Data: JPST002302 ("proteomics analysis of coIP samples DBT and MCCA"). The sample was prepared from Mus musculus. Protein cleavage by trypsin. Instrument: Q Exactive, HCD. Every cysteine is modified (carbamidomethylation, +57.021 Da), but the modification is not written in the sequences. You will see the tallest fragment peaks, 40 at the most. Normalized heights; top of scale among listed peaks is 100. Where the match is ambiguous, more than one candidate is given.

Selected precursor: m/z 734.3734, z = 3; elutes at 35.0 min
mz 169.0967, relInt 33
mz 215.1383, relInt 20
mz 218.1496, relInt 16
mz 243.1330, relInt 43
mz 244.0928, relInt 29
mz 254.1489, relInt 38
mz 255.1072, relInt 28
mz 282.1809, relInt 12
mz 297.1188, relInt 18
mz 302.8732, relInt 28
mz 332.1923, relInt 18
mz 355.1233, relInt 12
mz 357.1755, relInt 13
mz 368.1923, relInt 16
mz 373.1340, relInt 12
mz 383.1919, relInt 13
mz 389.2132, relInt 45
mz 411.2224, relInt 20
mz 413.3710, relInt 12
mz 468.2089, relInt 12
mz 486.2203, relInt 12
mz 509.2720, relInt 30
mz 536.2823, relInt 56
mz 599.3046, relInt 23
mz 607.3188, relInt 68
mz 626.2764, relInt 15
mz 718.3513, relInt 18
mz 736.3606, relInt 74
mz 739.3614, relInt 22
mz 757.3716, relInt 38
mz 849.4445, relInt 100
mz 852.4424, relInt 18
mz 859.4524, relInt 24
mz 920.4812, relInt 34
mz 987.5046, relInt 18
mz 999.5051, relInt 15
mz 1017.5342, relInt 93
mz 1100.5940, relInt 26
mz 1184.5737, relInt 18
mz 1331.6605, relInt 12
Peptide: GTLEDQIIQ[Deamidated]ANPALEAFGNAK
Certainty: moderate, 80%
Other candidates: GTLEDQIIQAN[Deamidated]PALEAFGNAK, very weak, 15%
Too few site-determining ions to place the modification firmly.
Observed mass: 2200.098 Da
Ion assignments for the leading candidate: 218.1496 (y2+) | 332.1923 (y3+) | 389.2132 (y4+) | 536.2823 (y5+) | 607.3188 (y6+) | 736.3606 (y7+) | 849.4445 (y8+) | 920.4812 (y9+) | 1017.5342 (y10+) | 509.2720 (y10++) | 1331.6605 (y13+) | 757.3716 (b7+) | 999.5051 (b9+) | 1184.5737 (b11+) | 718.3513 (y7-H2O+) | 254.1489 (b3-H2O+) | 383.1919 (b4-H2O+) | 626.2764 (b6-H2O+) | 739.3614 (b7-H2O+) | 852.4424 (b8-H2O+) | 169.0967 (internal PA) | 215.1383 (internal TL) | 243.1330 (internal LE) | 244.0928 (internal DQ) | 282.1809 (internal PAL) | 355.1233 (internal EDQ-H2O) | 357.1755 (internal DQI) | 373.1340 (internal EDQ) | 411.2224 (internal PALE) | 486.2203 (internal LEDQ)